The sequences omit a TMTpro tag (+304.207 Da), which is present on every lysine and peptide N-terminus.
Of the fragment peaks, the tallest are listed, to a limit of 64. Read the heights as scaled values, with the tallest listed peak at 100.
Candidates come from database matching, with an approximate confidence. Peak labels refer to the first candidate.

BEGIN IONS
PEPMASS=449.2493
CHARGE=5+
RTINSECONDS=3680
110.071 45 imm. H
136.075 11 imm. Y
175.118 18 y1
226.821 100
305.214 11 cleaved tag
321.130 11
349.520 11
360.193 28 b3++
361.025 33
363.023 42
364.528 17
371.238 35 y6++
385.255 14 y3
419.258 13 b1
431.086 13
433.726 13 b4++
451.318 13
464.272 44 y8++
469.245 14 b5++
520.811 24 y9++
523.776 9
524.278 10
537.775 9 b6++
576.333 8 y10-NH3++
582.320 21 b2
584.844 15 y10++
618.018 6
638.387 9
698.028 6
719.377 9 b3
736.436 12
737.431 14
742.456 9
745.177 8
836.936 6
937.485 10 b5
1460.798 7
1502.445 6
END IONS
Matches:
1. NYHFAHQIADSLRPLR (99%)
Monoisotopic mass: 2241.2092 Da
Precursor mass error: +0.4 ppm
Matched intensity: 50%
Cleavages seen: 11 of 15
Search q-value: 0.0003
From protein: histidine kinase (ntrY, Q6MIW0)
Order not shown by the fragments: A9-D10, S11-R13, P14-L15

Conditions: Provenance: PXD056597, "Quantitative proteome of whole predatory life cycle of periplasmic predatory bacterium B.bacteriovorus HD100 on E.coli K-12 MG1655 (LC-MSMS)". Source species: Bdellovibrio bacteriovorus HD100. Cell pellets boiled in SDS/DTT, SP3 cleanup, trypsin digestion, TMTpro 18-plex labelling with pooled reference, high-pH reversed-phase prefractionation into 9 pools, nano-LC C18 DDA on Orbitrap with HCD. Sample details: strain: HD100 and K-12 MG1655; material: cell pellet; genotype: wild type; medium: Ca/HEPES buffer. Enzyme used for proteolysis: trypsin. Run on Orbitrap Fusion Lumos.